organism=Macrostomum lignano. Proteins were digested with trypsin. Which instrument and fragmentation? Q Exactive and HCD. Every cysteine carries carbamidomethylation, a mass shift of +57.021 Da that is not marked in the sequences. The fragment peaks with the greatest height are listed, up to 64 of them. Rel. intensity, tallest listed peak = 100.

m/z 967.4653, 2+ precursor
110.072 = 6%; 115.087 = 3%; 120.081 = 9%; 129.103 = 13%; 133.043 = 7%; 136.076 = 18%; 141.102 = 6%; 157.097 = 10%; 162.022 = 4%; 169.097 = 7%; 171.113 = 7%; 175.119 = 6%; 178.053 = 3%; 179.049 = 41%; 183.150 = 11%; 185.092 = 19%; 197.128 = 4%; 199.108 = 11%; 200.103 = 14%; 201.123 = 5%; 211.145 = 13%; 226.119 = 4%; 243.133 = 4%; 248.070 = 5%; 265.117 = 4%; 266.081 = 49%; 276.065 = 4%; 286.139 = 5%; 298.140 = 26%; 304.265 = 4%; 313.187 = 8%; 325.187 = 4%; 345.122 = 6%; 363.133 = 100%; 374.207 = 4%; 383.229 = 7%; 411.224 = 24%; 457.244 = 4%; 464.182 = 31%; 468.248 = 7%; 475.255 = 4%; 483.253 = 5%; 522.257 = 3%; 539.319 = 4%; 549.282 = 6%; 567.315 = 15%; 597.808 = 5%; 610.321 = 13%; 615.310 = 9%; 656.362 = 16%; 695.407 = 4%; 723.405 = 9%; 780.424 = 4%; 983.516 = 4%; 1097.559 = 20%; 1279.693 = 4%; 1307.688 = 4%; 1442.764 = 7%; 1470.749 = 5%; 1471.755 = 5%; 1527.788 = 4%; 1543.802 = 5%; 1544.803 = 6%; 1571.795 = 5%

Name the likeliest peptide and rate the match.
SIREEPLSANPLYTPSC (confidence 0.99)

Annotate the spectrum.
363.133 = y3, 266.081 = y2, 179.049 = y1, 464.182 = y4, 1097.559 = b10, 185.092 = internal PS, 136.076 = immonium Y, 211.145 = internal PL, 199.108 = internal TP, 183.150 = internal PL-CO, 157.097 = internal PS-CO, 615.310 = b5, 171.113 = internal TP-CO, 133.043 = immonium C(cam), 1442.764 = a13, 345.122 = y3-H2O, 1544.803 = a14 isotope, 549.282 = b10^2, 1543.802 = a14, 597.808 = b11^2, 1471.755 = b13 isotope, 286.139 = internal TPS, 248.070 = y2-H2O, 483.253 = b9-H2O^2, 1470.749 = b13, 1571.795 = b14, 201.123 = b2, 1279.693 = a12, 983.516 = b9, 1307.688 = b12, 265.117 = internal YT, 475.255 = internal PLYT, 374.207 = internal PLY, 325.187 = internal NPL

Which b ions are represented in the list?
b2, b5, b9, b10, b11, b12, b13 and b14.

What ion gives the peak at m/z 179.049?
The peak at m/z 179.049 belongs to y1, i.e. the last residue (C), charge 1+.